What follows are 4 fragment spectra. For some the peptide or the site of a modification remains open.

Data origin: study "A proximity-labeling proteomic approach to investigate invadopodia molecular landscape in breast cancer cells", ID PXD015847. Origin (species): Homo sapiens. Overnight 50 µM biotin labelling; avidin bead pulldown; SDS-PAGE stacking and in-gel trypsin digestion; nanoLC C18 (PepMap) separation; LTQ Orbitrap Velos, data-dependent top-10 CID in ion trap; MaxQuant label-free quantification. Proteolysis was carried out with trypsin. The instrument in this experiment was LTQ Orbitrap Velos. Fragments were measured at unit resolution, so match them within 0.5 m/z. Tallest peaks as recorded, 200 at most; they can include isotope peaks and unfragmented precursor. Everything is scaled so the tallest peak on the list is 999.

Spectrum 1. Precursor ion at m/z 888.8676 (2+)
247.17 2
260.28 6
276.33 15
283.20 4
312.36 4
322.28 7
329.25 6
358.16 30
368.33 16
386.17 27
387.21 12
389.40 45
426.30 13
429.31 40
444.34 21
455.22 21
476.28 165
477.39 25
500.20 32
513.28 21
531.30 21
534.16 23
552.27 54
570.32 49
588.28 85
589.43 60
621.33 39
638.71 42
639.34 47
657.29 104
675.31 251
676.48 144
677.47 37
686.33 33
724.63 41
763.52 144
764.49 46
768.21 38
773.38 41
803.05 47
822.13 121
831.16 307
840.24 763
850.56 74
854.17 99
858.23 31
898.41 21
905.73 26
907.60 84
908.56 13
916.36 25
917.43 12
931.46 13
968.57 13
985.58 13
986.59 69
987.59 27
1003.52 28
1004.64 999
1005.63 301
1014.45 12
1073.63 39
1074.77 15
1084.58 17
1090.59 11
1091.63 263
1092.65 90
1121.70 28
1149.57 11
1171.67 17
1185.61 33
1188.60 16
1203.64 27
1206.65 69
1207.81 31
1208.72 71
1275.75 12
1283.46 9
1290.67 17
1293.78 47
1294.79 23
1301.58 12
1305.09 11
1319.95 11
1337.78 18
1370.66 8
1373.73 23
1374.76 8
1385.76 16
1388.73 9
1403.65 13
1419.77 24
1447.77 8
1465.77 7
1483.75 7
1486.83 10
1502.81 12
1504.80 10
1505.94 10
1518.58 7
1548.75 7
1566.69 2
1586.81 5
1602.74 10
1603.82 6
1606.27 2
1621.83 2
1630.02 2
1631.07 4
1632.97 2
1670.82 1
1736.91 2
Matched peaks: 389.40 [y3], 476.28 [y4], 589.43 [y5], 676.48 [y6], 763.52 [y7], 850.56 [y8], 907.60 [y9], 1004.64 [y10], 1091.63 [y11], 1206.65 [y12], 1293.78 [y13], 686.33 [b7], 773.38 [b8], 986.59 [y10-H2O], 1073.63 [y11-H2O], 1621.83 [y17-H3PO4], 386.17 [b5-H3PO4], 588.28 [b7-H3PO4], 675.31 [b8-H3PO4], 916.36 [b11-H3PO4], 1003.52 [b12-H3PO4], 1203.64 [b14-H3PO4], 1290.67 [b15-H3PO4], 1403.65 [b16-H3PO4], 1504.80 [b17-H3PO4], 840.24 [p-H3PO4 2+], 477.39 [y4 iso1], 677.47 [y6 iso1], 764.49 [y7 iso1], 908.56 [y9 iso1], 917.43 [b11-H3PO4 iso1], 1005.63 [y10 iso1], 1074.77 [y11-H2O iso1], 1092.65 [y11 iso1], 1207.81 [y12 iso1], 1294.79 [y13 iso1], 1505.94 [b17-H3PO4 iso1]
Candidate peptides:
1) GSS(ph)GDSDSPGSSSLSLTR 55%
2) GS(ph)SGDSDSPGSSSLSLTR 40%
The peaks do not settle the modification site.
Organism: Homo sapiens

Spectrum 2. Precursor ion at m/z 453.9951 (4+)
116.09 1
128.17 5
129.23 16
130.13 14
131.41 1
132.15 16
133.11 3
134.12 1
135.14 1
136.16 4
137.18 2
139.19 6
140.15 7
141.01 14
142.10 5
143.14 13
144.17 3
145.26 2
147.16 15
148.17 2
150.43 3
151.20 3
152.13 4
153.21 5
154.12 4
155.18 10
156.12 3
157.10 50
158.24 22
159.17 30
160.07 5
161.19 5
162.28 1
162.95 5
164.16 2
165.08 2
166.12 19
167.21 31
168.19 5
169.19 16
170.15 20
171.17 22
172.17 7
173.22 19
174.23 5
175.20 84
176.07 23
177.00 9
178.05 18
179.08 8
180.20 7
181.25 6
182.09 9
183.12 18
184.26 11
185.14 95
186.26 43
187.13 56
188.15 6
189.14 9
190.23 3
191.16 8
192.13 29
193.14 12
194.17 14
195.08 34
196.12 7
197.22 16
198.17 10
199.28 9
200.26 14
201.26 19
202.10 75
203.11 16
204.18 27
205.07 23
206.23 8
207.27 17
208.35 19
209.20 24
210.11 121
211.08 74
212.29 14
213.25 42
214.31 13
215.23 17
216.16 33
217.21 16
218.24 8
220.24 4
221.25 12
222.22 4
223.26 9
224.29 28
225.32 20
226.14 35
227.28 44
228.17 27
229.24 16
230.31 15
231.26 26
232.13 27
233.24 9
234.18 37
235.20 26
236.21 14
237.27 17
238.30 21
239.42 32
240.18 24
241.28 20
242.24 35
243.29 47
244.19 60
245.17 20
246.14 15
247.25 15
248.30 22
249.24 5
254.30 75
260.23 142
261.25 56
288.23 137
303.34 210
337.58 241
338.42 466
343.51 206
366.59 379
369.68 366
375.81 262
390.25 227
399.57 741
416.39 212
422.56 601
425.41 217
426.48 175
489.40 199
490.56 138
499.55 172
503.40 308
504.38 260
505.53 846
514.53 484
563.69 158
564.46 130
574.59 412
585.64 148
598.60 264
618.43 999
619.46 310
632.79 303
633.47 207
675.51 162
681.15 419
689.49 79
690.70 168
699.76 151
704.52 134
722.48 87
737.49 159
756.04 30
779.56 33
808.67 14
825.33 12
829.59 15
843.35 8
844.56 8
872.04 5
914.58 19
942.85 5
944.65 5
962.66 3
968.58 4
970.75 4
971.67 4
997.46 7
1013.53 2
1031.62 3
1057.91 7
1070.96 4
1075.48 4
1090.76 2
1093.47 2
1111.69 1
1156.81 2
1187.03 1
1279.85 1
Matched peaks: 175.20 [y1], 303.34 [y2], 416.39 [y3], 503.40 [y4], 618.43 [y5], 689.49 [y6], 632.79 [y11 2+], 681.15 [y12 2+], 254.30 [b2], 227.28 [b4 2+], 422.56 [b7 2+], 514.53 [b9 2+], 343.51 [b9 3+], 375.81 [b10 3+], 598.60 [b11 2+], 399.57 [b11 3+], 699.76 [b13 2+], 756.04 [b14 2+], 505.53 [b9-H2O 2+], 690.70 [b13-H2O 2+], 425.41 [a4], 619.46 [y5 iso1]
Candidate peptides:
1) RPAQPHRPSPAS(fo)SLQR 80%
2) RPAQPHRPSPASS(fo)LQR 10%
The peaks do not settle the modification site.
Organism: Homo sapiens

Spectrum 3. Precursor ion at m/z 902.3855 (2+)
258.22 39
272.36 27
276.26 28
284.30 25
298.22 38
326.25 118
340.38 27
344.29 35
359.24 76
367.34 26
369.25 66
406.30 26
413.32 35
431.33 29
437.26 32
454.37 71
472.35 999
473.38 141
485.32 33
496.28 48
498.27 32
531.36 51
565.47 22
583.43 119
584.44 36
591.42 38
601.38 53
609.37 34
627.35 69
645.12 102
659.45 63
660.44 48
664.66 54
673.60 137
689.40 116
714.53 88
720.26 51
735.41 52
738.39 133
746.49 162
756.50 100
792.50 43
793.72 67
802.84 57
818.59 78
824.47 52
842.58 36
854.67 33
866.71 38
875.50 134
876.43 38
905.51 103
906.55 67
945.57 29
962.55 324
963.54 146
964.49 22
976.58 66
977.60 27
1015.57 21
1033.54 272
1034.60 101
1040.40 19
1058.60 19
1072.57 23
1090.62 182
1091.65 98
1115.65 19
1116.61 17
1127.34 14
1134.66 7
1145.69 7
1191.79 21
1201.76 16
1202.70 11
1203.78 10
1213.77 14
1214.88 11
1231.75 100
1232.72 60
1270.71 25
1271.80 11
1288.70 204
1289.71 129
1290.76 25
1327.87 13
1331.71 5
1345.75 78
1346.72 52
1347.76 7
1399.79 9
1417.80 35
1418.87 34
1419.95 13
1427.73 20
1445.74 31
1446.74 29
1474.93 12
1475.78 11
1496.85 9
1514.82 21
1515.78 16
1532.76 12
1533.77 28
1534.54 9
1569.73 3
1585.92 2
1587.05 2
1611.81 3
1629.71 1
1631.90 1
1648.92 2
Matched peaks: 272.36 [y2], 359.24 [y3], 531.36 [y4], 659.45 [y5], 746.49 [y6], 875.50 [y7], 962.55 [y8], 1033.54 [y9], 1090.62 [y10], 1191.79 [y11], 1288.70 [y12], 645.12 [y12 2+], 1345.75 [y13], 673.60 [y13 2+], 714.53 [b7], 842.58 [b9], 1445.74 [b14], 1532.76 [b15], 945.57 [y8-NH3], 1015.57 [y9-H2O], 1072.57 [y10-H2O], 1270.71 [y12-H2O], 498.27 [b5-H2O], 824.47 [b9-H2O], 1514.82 [b15-H2O], 431.33 [a4], 876.43 [y7 iso1], 963.54 [y8 iso1], 1034.60 [y9 iso1], 1091.65 [y10 iso1], 1271.80 [y12-H2O iso1], 1289.71 [y12 iso1], 1346.72 [y13 iso1], 1446.74 [b14 iso1]
Candidate peptides:
1) EAEEGPTGASESQD(cam)SPR 90%
PTMs: carbamidomethylation on D14; Elemental formula: C70H110N22O34; Calculated mass: 1802.7555 Da; Explained intensity: 42%; Backbone bonds with an ion: 12 of 16; Organism: Homo sapiens

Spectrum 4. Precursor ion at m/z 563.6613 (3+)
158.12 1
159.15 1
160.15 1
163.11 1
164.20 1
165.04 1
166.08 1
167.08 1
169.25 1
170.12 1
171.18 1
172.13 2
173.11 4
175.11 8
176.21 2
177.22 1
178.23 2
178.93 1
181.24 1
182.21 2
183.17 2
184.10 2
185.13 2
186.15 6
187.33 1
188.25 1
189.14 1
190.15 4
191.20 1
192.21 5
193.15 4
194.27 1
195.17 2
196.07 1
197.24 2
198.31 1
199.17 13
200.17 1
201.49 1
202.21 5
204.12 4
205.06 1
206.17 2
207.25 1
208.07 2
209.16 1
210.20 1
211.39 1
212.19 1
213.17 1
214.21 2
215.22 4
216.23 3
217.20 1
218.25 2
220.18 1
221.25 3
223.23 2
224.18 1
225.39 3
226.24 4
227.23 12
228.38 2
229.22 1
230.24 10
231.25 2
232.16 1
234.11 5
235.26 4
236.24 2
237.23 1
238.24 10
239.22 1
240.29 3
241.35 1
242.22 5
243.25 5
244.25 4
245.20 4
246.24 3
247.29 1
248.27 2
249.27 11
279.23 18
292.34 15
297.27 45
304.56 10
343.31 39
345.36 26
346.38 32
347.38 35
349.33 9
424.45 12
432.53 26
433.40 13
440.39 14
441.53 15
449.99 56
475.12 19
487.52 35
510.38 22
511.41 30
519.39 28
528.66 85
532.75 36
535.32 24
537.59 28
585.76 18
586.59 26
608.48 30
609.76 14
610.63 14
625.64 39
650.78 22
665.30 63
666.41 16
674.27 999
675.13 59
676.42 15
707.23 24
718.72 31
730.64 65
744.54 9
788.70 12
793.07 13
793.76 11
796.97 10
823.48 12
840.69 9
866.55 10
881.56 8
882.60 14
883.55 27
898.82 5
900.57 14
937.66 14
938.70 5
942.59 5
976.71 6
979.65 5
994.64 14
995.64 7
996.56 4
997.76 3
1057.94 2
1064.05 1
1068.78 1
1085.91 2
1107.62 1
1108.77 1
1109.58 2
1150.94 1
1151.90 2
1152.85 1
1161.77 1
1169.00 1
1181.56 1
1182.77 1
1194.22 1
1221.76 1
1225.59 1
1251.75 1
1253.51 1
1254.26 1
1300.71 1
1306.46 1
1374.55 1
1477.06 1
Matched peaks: 532.75 [y9 2+], 625.64 [y11 2+], 674.27 [y12 2+], 730.64 [y13 2+], 487.52 [y13 3+], 343.31 [b3], 650.78 [b12 2+], 608.48 [b6-H2O]
Candidate peptides:
1) (fo)-NSIPVSPVRPKPIEK 25%
2) NS(fo)IPVSPVRPKPIEK 10%
The peaks do not settle the modification site.